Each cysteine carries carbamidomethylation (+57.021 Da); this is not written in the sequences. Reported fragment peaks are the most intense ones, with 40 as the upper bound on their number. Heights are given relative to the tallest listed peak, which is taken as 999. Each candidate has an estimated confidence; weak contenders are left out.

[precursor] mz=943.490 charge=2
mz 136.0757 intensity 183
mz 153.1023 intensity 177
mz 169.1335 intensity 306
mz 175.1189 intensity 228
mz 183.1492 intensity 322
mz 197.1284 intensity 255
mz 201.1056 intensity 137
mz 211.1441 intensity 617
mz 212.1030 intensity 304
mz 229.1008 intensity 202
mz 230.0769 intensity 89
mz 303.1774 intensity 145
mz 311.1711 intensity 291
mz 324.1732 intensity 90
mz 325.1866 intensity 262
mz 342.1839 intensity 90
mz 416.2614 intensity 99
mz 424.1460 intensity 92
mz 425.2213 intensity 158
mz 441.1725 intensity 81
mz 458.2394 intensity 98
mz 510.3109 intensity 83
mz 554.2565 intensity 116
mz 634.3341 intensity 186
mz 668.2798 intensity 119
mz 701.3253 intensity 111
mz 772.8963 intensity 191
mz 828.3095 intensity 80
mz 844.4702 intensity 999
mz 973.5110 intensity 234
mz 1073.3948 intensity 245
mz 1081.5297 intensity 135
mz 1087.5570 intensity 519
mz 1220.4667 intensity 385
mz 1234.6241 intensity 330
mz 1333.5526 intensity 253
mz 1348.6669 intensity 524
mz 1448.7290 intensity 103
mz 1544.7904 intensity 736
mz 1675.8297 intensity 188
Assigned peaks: {"y1 +R": 175.1189, "y2 +Q": 303.1774, "y3 +L": 416.2614, "y5 +SM": 634.3341, "y7 +PI": 844.4702, "y8 +E": 973.5110, "y9 +N": 1087.5570, "y10 +F": 1234.6241, "y11 +N": 1348.6669, "y13 +PV": 1544.7904, "y13(2+)": 772.8963, "y14 +M": 1675.8297, "b2 +IP": 211.1441, "b3 +M": 342.1839, "b3-H2O": 324.1732, "a2": 183.1492, "internal-PV-CO": 169.1335, "internal-PV": 197.1284, "internal-PM-CO": 201.1056, "internal-PM": 229.1008, "internal-PVN": 311.1711, "internal-PMPV": 425.2213, "internal-PVNF": 458.2394, "internal-PVNFNE": 701.3253}
Top hit: IPMPVNFNEPISMLQR
Confidence in the match: leaning, 65%
Other contenders: IPMPVNFNEPLSMLQR - doubtful, 35%
The sequence fits with Ile and with Leu.

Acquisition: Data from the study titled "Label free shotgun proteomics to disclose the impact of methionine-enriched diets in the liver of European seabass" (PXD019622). Species: Dicentrarchus labrax. Sample conditions: material: liver; time: 85 days of feeding. The protease here was trypsin. Measurements were performed with Q Exactive as the instrument.